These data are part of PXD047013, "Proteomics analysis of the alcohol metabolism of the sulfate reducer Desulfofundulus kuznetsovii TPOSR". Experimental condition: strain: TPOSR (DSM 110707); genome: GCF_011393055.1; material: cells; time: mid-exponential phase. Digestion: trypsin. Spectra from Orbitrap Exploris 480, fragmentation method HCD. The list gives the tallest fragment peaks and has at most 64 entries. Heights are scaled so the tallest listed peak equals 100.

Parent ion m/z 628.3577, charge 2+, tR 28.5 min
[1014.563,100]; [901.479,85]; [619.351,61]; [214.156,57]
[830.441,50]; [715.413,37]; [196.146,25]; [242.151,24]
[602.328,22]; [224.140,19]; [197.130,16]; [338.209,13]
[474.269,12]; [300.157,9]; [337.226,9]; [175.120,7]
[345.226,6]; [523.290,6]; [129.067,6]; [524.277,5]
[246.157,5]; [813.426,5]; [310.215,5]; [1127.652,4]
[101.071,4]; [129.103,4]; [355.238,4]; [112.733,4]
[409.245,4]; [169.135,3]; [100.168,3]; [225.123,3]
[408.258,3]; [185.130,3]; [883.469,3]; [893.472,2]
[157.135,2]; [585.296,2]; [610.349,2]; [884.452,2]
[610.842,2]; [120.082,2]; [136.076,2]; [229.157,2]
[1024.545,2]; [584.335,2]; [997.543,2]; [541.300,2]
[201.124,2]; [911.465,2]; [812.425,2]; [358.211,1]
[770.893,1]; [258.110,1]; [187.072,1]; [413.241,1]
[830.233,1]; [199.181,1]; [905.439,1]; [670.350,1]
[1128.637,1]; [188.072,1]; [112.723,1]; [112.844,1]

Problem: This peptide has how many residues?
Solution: 11 amino acid residues.

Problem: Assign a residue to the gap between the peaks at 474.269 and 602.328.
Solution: Spacing 128.059 -> glutamine (Q), residue mass 128.059.

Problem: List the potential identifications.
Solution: QIIADLQEVAR
Chance of being right: 0.99

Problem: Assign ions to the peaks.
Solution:
y1: 175.12
y2: 246.16
y3: 345.23
y4: 474.27
y5: 602.33
y6: 715.41
y6²⁺: 358.21
y7: 830.44
y8: 901.48
y9: 1014.56
y10: 1127.65
b2: 242.15
b3: 355.24
b5: 541.30
y5-NH3: 585.30
y7-H2O: 812.43
y8-H2O: 883.47
y8-NH3: 884.45
y9-NH3: 997.54
b2-H2O: 224.14
b2-NH3: 225.12
b3-H2O: 337.23
b3-NH3: 338.21
b4-H2O: 408.26
b4-NH3: 409.25
b5-H2O: 523.29
b5-NH3: 524.28
b8-H2O: 893.47
a1: 101.07
a2: 214.16
precursor-H2O²⁺: 619.35
internal IA-CO: 157.14
internal IA: 185.13
internal AD: 187.07
internal QE: 258.11
internal IAD: 300.16
internal IIAD: 413.24

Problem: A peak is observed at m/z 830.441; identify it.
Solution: m/z 830.441 is assigned as y7, that is, the last 7 residues (DLQEVAR), charge 1+.

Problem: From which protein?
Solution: 4Fe-4S dicluster domain-containing protein (SAMN02745219_00916, A0A1M6DHD7, Desulfofundulus thermosubterraneus), residues 334 to 344.